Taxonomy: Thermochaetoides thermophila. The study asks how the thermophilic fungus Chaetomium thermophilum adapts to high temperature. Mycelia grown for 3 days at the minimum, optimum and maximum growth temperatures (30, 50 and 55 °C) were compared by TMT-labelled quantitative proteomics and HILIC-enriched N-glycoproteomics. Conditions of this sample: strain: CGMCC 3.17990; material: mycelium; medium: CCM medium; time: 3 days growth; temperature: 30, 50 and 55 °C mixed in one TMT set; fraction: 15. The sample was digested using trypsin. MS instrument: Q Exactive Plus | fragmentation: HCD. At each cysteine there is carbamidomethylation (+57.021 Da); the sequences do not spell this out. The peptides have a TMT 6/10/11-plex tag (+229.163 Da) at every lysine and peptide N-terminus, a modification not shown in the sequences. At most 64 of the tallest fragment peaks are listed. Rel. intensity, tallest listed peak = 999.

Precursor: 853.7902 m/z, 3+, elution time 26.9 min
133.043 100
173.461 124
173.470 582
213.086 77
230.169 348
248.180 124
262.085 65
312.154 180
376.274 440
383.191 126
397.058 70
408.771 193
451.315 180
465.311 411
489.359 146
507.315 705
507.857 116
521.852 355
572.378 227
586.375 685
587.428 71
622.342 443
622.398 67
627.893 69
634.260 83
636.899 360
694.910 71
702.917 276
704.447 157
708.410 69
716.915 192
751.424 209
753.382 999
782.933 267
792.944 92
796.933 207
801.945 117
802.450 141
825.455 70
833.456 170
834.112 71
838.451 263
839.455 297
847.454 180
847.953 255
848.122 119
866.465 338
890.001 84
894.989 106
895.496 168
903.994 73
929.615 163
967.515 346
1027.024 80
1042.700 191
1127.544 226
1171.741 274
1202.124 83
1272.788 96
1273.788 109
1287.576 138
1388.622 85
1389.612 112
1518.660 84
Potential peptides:
- KAGTLLETCCTIMDMK, probability 0.99
Error: -2.4 ppm
Cleavages seen: 13 of 15
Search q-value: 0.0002
Stretches of unproven order: A2-T4
Assigned peaks: y4 = 753.382; y2 = 507.315; b7++ = 586.375; y3 = 622.342; y1 = 376.274; b5++ = 465.311; b8++ = 636.899; b6++ = 521.852; tag ion = 230.169; y6 = 967.515; y5 = 866.465; b7 = 1171.741; b11-H2O++ = 838.451; b11++ 13C = 847.953; y7 = 1127.544; b10++ = 796.933; b4++ = 408.771; b9++ = 716.915; b6 = 1042.700; b11++ = 847.454; b12-H2O++ 13C = 895.496; b5 = 929.615; y8 = 1287.576; parent-NH3+++ = 848.122; b8 13C = 1273.788; b12-H2O++ = 894.989; Imm-C(cam) = 133.043; b8 = 1272.788; y9 = 1388.622; b14++ = 1027.024; b12++ = 903.994; b1 = 587.428; b8-H2O++ = 627.893; int(TC) = 262.085